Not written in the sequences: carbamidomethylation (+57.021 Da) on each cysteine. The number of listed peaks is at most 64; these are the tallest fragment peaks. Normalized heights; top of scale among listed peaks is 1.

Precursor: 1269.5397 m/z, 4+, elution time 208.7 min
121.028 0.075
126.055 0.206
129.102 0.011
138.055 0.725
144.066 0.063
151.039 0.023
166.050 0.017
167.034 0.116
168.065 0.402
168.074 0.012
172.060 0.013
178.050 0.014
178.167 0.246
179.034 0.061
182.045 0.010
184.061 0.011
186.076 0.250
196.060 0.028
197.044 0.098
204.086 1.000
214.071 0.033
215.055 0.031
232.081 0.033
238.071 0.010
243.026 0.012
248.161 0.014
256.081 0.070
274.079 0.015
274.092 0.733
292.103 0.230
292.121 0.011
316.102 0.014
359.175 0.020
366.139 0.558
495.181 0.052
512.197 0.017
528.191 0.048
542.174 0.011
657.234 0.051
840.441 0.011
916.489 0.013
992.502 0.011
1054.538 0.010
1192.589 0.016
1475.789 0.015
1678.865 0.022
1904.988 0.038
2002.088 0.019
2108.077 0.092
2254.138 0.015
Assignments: 248.16 y2 +TK, 1475.79 y12, 359.18 b3 +LMN, 916.49 b8, 129.10 y1-H2O, 138.06 ox HexNAc fragment, 144.07 ox HexNAc fragment, 168.07 ox HexNAc-2H2O, 186.08 ox HexNAc-H2O, 204.09 ox HexNAc, 274.09 ox NeuAc-H2O, 292.10 ox NeuAc, 366.14 ox HexHexNAc, 512.20 ox HexHexNAcFuc, 528.19 ox Hex2HexNAc, 657.23 ox HexHexNAcNeuAc, 1054.54 Y1++, 1904.99 Y0, 2108.08 Y1, 2254.14 Y1+Fuc
Best hit: LMNAPLYLAEWQN[Glycan:HexNAc5Hex7Fuc1NeuAc3]ITK selected as M+1
P(correct): 0.90
Modified residues: an N-glycan of composition HexNAc5Hex7Fuc1NeuAc3 on N13
Calculated mass: 5073.0974 Da
Bonds covered: 4 of 15
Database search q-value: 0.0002
From protein: Amino acid transporter heavy chain SLC3A2 (Slc3a2, P10852)
Position in protein: 247-262
Species: Mus musculus
Precursor neutral mass: 5074.130 Da (M+1 peak)

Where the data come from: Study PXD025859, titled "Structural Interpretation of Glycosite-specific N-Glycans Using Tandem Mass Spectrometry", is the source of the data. The sample: organism: Mus musculus; material: brain; treatment: untreated; extract: C18 desalting, MAX then HILIC glycopeptide enrichment. The digesting enzyme was trypsin. Tandem mass spectra were obtained on Orbitrap Fusion Lumos by means of HCD fragmentation.